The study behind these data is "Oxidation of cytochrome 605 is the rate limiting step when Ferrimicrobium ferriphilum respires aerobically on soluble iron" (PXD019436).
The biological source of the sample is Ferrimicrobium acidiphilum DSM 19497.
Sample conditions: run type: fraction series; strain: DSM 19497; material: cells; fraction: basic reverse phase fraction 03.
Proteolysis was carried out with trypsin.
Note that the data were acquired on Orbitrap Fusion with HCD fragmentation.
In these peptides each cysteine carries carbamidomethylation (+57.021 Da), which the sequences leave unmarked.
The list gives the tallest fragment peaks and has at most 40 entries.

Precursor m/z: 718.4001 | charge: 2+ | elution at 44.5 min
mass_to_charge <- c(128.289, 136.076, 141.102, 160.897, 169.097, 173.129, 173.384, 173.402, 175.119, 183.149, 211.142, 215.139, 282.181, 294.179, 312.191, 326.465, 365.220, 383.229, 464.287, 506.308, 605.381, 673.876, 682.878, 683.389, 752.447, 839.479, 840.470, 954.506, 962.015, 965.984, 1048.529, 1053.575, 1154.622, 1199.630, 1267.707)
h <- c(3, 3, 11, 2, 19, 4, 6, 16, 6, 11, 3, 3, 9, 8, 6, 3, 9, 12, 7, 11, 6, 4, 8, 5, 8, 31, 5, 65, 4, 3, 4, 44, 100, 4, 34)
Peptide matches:
#1 APITVN(deam)SFVFLAR (0.99)
Monoisotopic mass: 1434.7871 Da | Intensity explained: 87% | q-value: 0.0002 | Neutral mass: 1434.786 Da | Order not shown by the fragments: F10-A12
Annotated peaks:
* 175.12 = y1
* 506.31 = y4
* 605.38 = y5
* 752.45 = y6
* 839.48 = y7
* 954.51 = y8
* 1053.58 = y9
* 1154.62 = y10
* 1267.71 = y11
* 682.88 = y12++
* 169.10 = b2
* 282.18 = b3
* 383.23 = b4
* 673.88 = y12-H2O++
* 365.22 = b4-H2O
* 464.29 = b5-H2O
* 141.10 = a2
* 183.15 = int(PI-CO)
* 211.14 = int(PI)
* 215.14 = int(IT)
* 294.18 = int(PIT-H2O)
* 312.19 = int(PIT)